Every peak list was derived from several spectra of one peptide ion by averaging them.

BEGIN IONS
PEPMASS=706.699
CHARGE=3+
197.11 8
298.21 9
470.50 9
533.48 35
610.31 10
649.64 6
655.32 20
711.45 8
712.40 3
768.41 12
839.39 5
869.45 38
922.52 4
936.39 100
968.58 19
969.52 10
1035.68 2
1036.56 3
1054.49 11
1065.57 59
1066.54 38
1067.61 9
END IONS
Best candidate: PLVQGDTNDLPVTINADHAK
Assignment confidence: 90%
Mods: none
Molecular formula: C91H148N26O32
Bonds covered: 7 of 19
Organism: Escherichia coli
Residues whose order the peaks leave open: P1-D6, N8-L10, N15-K20
Peak labels: [(533.48, "y10^2"), (610.31, "b6"), (655.32, "y6"), (711.45, "b7"), (712.40, "b7 M+1"), (768.41, "y7"), (869.45, "y8"), (922.52, "b9-H2O"), (968.58, "y9"), (969.52, "y9 M+1"), (1036.56, "b10-NH3"), (1065.57, "y10"), (1066.54, "y10 M+1")]

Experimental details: The sample under study is from Escherichia coli. Fragmentation used: HCD. Fragment tolerance: 0.5 m/z.